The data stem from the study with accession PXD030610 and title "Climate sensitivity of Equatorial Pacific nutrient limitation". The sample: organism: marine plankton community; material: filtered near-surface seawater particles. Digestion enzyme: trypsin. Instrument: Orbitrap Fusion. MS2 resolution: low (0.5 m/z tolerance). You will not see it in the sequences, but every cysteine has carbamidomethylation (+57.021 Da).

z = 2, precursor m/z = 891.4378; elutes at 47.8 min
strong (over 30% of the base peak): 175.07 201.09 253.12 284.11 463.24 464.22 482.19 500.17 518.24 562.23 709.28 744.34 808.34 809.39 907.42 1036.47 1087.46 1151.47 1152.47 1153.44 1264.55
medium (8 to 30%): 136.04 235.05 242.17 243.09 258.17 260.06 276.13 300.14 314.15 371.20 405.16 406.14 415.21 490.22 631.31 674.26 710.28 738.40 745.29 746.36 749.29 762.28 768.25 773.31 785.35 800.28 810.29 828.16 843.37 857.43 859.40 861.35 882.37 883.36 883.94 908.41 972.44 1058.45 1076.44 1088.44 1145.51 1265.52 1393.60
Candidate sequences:
1. ISTSEIDEVVM(ox)VGGSSR | firm, 99%
PTMs: oxidation on M11
Calculated monoisotopic mass: 1780.8513 Da
Share of listed intensity explained: 56%
Residues the ladder does not order: I1-S2, T3-S4, G14-S16
Fragment matches: y1 175.07, b2 201.09, b3-H2O 284.11, b4-H2O 371.20, y8 2+ 405.16, y4 406.14, y5 463.24, y5 M+1 464.22, a5 490.22, b5-H2O 500.17, b5 518.24, y6 562.23, b6 631.31, y7 709.28, y7 M+1 710.28, b7 746.36, y8 808.34, y8 M+1 809.39, b8-H2O 857.43, prec-H2O 2+ 882.37, y9 907.42, y9 M+1 908.41, y10 1036.47, y11 1151.47, y11 M+1 1152.47, y12 1264.55, y12 M+1 1265.52, y13 1393.60